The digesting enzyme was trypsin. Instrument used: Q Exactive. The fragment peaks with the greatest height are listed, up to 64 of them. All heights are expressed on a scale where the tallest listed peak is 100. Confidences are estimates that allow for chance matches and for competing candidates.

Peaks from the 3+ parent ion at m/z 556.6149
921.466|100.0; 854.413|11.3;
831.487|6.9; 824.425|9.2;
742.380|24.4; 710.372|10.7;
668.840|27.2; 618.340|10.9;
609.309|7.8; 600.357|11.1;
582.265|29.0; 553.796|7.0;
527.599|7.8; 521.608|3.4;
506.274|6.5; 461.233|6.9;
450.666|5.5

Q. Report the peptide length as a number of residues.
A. It has 15 residues.

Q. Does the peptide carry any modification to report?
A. No reportable modification.

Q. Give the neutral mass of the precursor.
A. The calculation (m/z − 1.00728) × 3 returns 1666.823 Da.

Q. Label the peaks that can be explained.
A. 506.274 -> y4, 710.372 -> y6, 824.425 -> y7, 921.466 -> y8, 461.233 -> y8^2+, 553.796 -> y10^2+, 668.840 -> y12^2+, 742.380 -> y13^2+, 609.309 -> y11-H2O^2+

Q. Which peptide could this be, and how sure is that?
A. SPFTEGKPNGFLSMR (prob. 99%)

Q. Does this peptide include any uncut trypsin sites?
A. Count: 0.

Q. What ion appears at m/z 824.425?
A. You are looking at y7 at m/z 824.425, which corresponds to the last 7 residues (NGFLSMR), charge 1+.